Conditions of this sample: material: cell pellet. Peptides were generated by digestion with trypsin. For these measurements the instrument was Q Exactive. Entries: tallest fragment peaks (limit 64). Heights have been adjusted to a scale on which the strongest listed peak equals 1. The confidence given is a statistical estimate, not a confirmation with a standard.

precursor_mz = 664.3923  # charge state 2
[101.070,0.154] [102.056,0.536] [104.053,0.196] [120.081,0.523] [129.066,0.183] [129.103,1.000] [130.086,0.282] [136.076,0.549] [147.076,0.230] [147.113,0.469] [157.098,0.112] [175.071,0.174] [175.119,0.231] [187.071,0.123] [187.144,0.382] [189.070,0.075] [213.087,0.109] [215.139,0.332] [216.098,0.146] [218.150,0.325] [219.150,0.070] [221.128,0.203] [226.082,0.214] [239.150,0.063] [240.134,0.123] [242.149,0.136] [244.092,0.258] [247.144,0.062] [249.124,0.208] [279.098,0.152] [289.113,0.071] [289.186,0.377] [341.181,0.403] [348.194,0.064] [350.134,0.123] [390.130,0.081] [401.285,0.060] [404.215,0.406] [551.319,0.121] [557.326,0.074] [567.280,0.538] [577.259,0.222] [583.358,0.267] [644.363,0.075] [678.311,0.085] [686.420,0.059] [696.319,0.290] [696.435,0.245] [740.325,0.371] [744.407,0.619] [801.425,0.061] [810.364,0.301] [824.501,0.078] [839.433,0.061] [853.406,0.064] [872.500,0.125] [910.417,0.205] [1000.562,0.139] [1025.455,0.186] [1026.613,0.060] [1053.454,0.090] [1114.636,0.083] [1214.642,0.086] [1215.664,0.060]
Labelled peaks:
imm. Q 101.07
imm. M 104.05
y1 175.12
a2 187.14
b2 215.14
y3 401.29
y9++ 557.33
y6 744.41
y7 872.50
y8 1000.56
Likeliest peptide: TIIQKPMDLLR
Certainty: 99%
Formula: C59H106N16O16S
Calculated monoisotopic mass: 1326.7693 Da
Mass error: +0.5 ppm
Backbone bonds with an ion: 6 of 10
Residues the ladder does not order: T1-I2, P6-D8
Likely co-fragmented peptide: SSNPDKPIKTFVMGVNENEYDAAK (4+), giving y1 147.11, b2 175.07, y2 218.15, b3 289.11, y3 289.19, y4 404.22, y5 567.28, y6 696.32, y7 810.36, y9 1053.45